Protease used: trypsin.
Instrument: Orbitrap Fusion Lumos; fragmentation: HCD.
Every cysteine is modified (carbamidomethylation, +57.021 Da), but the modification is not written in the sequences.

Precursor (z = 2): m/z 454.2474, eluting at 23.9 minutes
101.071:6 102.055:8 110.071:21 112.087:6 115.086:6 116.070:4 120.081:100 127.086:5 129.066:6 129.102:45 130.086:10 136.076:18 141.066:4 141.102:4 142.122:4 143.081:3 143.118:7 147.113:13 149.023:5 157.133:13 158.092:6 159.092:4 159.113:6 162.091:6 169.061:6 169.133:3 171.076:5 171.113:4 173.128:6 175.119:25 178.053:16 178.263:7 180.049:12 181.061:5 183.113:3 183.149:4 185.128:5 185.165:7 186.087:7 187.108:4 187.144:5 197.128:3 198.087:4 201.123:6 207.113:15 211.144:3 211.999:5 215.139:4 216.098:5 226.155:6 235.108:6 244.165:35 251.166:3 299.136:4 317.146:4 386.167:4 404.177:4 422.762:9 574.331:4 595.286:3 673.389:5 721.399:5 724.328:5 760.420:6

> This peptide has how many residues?
It has 8 residues.

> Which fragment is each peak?
147.113 y1 +K; 244.165 y2 +P; 673.389 y6; 760.420 y7 +S; 235.108 b2 +FS; 129.102 y1-H2O; 130.086 y1-NH3; 226.155 y2-H2O; 207.113 a2; 299.136 int. TNT-H2O; 317.146 int. TNT; 404.177 int. STNT; 120.081 imm F

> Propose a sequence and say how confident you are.
FSTNTLPK
Certainty: very likely, 95%

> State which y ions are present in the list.
y1, y2, y6 and y7.

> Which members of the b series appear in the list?
b2.

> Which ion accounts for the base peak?
Peak m/z 120.081 -> imm F: the immonium ion of phenylalanine.